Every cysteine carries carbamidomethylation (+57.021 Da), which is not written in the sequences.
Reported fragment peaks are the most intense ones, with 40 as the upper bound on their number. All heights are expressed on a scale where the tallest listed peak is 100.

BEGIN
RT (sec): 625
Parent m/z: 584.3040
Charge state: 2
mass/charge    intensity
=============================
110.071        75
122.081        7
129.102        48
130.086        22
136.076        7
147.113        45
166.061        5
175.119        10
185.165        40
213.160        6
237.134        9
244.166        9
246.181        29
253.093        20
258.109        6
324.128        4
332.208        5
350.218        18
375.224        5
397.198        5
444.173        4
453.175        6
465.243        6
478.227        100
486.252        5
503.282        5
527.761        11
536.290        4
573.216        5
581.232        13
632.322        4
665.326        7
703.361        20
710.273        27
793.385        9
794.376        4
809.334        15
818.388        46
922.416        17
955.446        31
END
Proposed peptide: LVHDAEQEVK
Posterior probability: 99%
Other contenders: none close
Mods: none
Monoisotopic mass: 1166.5932 Da
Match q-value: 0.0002
Assignments: 147.113 (y_1) | 246.181 (y_2) | 375.224 (y_3) | 503.282 (y_4) | 632.322 (y_5) | 703.361 (y_6) | 818.388 (y_7) | 955.446 (y_8) | 478.227 (y_8++) | 527.761 (y_9++) | 213.160 (b_2) | 350.218 (b_3) | 465.243 (b_4) | 665.326 (b_6) | 793.385 (b_7) | 397.198 (b_7++) | 922.416 (b_8) | 129.102 (y_1-H2O) | 130.086 (y_1-NH3) | 486.252 (y_4-NH3) | 332.208 (b_3-H2O) | 185.165 (a_2) | 237.134 (VH internal) | 253.093 (HD internal) | 258.109 (EQ internal) | 324.128 (HDA internal) | 444.173 (DAEQ internal) | 453.175 (HDAE internal) | 110.071 (Imm-H)

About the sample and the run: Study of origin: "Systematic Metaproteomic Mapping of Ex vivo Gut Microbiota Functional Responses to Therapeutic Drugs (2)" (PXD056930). Recorded for this sample: organism: human gut metagenome; material: feces (ex vivo cultured gut microbiota). The sample was digested using trypsin. Fragmentation by HCD; spectra measured on Orbitrap Exploris 480.